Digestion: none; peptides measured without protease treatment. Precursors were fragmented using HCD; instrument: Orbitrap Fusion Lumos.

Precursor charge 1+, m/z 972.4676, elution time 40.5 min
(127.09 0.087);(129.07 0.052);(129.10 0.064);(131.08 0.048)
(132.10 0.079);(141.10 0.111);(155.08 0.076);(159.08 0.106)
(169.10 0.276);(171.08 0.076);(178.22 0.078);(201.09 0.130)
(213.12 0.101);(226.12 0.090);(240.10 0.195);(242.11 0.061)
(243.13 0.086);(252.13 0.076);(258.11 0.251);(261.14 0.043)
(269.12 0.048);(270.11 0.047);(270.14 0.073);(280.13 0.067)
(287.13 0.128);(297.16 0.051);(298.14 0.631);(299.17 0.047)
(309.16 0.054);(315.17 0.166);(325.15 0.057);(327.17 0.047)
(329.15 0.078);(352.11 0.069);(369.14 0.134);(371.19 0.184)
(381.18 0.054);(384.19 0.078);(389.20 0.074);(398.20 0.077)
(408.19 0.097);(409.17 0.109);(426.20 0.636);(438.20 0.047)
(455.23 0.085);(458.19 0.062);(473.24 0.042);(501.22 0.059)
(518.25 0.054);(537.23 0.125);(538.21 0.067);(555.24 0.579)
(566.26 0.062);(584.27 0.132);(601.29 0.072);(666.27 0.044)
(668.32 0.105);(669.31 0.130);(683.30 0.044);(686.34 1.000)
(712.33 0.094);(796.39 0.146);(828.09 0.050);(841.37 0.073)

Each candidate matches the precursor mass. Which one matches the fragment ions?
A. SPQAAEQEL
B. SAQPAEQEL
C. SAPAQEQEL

Candidate B.

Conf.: 99%
Annotated peaks: 131.08: a2, 132.10: y1, 159.08: b2, 243.13: y2-18, 261.14: y2, 280.13: int(PAE-18), 287.13: b3, 297.16: int(AQP), 298.14: int(PAE), 329.15: int(AEQ), 371.19: y3-18, 384.19: b4, 389.20: y3, 426.20: int(QPAE), 438.20: b5-17, 455.23: b5, 458.19: int(AEQE), 501.22: y4-17, 518.25: y4, 555.24: int(PAEQE), 566.26: b6-18, 584.27: b6, 668.32: y6-18, 669.31: y6-17, 686.34: y6, 712.33: b7, 796.39: y7-18, 841.37: b8